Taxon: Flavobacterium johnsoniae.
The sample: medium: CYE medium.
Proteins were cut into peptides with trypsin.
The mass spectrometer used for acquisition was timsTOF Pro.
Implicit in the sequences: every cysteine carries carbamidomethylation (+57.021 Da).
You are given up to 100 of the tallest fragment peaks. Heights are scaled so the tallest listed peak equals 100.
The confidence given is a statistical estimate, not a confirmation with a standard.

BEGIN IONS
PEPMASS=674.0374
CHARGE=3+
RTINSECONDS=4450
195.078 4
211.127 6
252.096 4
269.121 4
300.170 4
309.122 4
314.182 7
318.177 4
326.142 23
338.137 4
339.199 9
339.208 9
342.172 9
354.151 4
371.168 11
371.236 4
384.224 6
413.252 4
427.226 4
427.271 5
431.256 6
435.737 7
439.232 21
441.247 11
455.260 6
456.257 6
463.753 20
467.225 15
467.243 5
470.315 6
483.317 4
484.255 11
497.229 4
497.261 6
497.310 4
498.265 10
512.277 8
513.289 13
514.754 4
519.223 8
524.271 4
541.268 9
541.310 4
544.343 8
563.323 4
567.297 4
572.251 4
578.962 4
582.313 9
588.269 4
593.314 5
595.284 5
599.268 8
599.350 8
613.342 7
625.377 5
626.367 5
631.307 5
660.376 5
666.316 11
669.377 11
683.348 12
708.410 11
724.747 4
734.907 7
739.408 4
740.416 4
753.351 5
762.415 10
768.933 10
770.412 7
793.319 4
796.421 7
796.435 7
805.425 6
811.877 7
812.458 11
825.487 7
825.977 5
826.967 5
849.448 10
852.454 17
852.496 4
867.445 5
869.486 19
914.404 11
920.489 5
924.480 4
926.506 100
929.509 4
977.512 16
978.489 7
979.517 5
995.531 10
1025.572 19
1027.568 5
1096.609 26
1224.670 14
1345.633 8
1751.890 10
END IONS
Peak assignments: 318.177 y3, 371.168 b5, 413.252 y4-18, 431.256 y4, 456.257 a6, 463.753 y11^2, 467.225 b6-17, 484.255 b6, 513.289 y12^2, 541.268 b7, 544.343 y5, 595.284 b8-17, 660.376 y16-18^2, 666.316 b9-17, 669.377 y16^2, 683.348 b9, 740.416 y18^2, 768.933 y19^2, 796.435 b10, 812.458 y9, 825.487 y20^2, 852.454 y10-17, 869.486 y10, 924.480 b12, 926.506 y11, 977.512 b13-18, 978.489 b13-17, 995.531 b13, 1025.572 y12, 1096.609 y13, 1224.670 y15
Leading candidate: GGNAALGAAIGAAVGGGT(-h2o)GALIGNK
Confidence in the match: probable
Mods: dehydration on T18; Calculated mass: 2019.0861 Da; Mass error: +2.1 ppm; Share of listed intensity explained: 49%; Residues the ladder does not order: G1-A5, G11-A12, G17-A20, G23-K25